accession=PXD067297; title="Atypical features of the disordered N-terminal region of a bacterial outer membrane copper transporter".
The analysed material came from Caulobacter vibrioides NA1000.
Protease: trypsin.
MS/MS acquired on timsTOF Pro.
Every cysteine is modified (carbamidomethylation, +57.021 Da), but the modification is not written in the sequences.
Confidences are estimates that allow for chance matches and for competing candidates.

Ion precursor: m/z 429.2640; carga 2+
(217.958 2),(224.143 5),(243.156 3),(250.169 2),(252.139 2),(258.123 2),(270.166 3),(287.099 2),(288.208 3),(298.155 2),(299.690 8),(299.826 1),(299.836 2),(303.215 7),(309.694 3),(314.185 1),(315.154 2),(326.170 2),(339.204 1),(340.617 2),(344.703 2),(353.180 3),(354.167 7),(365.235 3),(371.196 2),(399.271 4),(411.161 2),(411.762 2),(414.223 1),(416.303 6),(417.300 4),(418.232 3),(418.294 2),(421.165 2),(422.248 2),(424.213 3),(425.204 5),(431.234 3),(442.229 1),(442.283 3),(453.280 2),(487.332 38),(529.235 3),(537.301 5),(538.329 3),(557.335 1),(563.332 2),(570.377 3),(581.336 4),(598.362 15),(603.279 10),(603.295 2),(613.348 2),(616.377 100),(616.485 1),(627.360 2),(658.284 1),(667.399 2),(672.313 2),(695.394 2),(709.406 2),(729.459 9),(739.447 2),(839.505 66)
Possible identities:
1. QLEALKR, probability 99%
Modifications: none
Elemental formula: C37H68N12O11
Monoisotopic mass: 856.5131 Da
Matched intensity: 56%
Cleavages seen: 5 of 6
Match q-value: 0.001
Species: Caulobacter vibrioides
Measured neutral mass: 856.513 Da
Order not shown by the fragments: K6-R7
Marked peaks:
y5	616.377
y4	487.332
y5-H2O	598.362
y6	729.459
y5-H2O²⁺	299.690
y2	303.215
b3-NH3	354.167
y3	416.303
b2-H2O	224.143
b5-H2O	537.301
b4-NH3	425.204
y3-NH3	399.271
b4-H2O	424.213
b3-H2O	353.180
y6²⁺	365.235
b3	371.196
b4	442.229